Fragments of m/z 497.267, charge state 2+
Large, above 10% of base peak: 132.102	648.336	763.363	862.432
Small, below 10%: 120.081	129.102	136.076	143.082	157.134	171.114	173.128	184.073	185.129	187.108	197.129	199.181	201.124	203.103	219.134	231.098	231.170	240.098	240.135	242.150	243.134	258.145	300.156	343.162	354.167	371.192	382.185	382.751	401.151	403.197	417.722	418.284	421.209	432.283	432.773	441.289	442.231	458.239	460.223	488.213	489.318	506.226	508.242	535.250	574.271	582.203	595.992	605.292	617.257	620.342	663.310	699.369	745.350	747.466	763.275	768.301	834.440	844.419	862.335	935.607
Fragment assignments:
132.102 y(1)
136.076 Imm-Y
171.114 internal GL
231.170 y(2)
240.135 b(2)-18
258.145 b(2)
343.162 internal GGLD
382.185 b(7)(2+)
403.197 b(3)-18
421.209 b(3)
460.223 b(4)-18
535.250 b(5)
620.342 a(6)
648.336 b(6)
745.350 b(7)-18
763.363 b(7)
834.440 a(8)
844.419 b(8)-18
862.432 b(8)
Proposed peptide: KEYGGLDVL, probability 99%
Modified residues: none
Share of listed intensity explained: 66%
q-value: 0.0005
Species: Homo sapiens
Neutral mass: 992.519 Da
Order not shown by the fragments: K1-E2

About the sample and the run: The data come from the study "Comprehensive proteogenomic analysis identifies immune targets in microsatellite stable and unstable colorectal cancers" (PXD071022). Organism: Homo sapiens. Recorded for this sample: material: primary tumor tissue (colon); clinical group: colorectal adenocarcinoma; extract: HLA class I peptides (W6/32 immunoprecipitation). Digestion enzyme: none used. What were the spectra measured on? Orbitrap Ascend.